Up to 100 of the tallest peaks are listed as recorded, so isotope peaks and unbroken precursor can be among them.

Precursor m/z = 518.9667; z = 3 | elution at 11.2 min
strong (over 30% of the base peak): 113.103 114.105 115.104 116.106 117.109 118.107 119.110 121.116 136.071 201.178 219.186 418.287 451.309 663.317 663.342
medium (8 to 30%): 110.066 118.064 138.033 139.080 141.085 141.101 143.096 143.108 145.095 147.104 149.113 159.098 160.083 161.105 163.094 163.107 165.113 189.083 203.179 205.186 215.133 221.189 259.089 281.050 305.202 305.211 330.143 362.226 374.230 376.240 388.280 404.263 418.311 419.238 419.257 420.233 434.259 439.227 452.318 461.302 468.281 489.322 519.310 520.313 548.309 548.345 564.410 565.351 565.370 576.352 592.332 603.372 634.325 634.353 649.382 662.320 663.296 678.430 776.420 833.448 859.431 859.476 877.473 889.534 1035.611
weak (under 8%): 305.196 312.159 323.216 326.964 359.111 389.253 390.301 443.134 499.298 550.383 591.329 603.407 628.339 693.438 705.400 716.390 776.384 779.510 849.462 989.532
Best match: [iTRAQ8plex]-GGEDLTLNK[iTRAQ8plex] (0.90)
Mods: an iTRAQ 8-plex tag on the N-terminus and an iTRAQ 8-plex tag on K9 | Theoretical neutral mass: 1553.8874 Da | Mass error: -5.9 ppm | Bond coverage: 6 of 8 | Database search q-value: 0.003 | Observed mass: 1553.878 Da | Order taken from the database: G1-G2, N8-K9
Ion assignments: 113.103 = tag reporter, 114.105 = tag reporter, 115.104 = tag reporter, 116.106 = tag reporter, 117.109 = tag reporter, 118.107 = tag reporter, 119.110 = tag reporter, 121.116 = tag reporter, 419.257 = b2, 548.309 = b3, 548.345 = y2-NH3, 565.370 = y2, 663.317 = b4, 776.420 = b5, 779.510 = y4, 859.476 = b6-H2O, 877.473 = b6

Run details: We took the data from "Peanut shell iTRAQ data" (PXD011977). The sample comes from Arachis hypogaea. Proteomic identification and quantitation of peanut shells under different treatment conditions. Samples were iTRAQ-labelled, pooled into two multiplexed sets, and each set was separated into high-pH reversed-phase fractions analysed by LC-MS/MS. Recorded for this sample: run type: fraction series; material: shell; extract: high-pH reversed-phase peptide fraction; itraq channels: mixed treatment conditions. Proteins were subjected to digestion with trypsin. Instrument used: TripleTOF 5600.